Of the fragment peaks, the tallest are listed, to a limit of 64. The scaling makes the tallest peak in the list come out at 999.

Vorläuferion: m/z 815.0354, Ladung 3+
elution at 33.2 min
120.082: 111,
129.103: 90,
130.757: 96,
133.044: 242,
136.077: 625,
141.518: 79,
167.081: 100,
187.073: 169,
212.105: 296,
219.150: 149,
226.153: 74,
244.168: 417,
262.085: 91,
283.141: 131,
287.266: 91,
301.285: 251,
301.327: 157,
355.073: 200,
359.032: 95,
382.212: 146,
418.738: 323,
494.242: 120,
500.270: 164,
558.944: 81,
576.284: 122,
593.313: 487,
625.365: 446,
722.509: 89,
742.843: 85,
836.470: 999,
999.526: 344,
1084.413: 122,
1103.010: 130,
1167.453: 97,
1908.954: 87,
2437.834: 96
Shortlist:
- VFC[+57.0215]NM[+15.9949]ETGETC[+57.0215]VYPNPANVPK: 90%
Mods: carbamidomethylation on C3, oxidation on M5 and carbamidomethylation on C11; Calculated mass: 2442.0654 Da; Precursor error: +7.8 ppm; Source protein: Collagen alpha-1(II) chain (COL2A1, P02458); Protein's organism: Homo sapiens; Neutral mass: 2442.084 Da; Residues the ladder does not order: V1-E9, T10-V12, P14-N15, P16-V19, P20-K21
Annotated peaks:
y8	836.470
Y immonium	136.077
int PNPANV	593.313
y6	625.365
y2	244.168
y9	999.526
y8^2	418.738
int PN	212.105
C(cam) immonium	133.044
int GE	187.073
y9^2	500.270
a2	219.150
int PANV	382.212
int NPA	283.141
b9	1084.413
int PNPAN	494.242
F immonium	120.082
b10-H2O	1167.453
int NM[+15.9949]	262.085
y1-H2O	129.103
y2-H2O	226.153

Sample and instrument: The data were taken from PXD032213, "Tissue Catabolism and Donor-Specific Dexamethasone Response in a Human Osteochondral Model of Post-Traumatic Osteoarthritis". The analysed material came from Homo sapiens. Experimental condition: material: explant culture medium; clinical group: normal (Collins grade 0-1); treatment: no treatment; time: pooled medium days 3-21; medium: low-glucose phenol red-free DMEM. Cleavage enzyme: trypsin. Data were collected with HCD fragmentation on Q Exactive HF-X.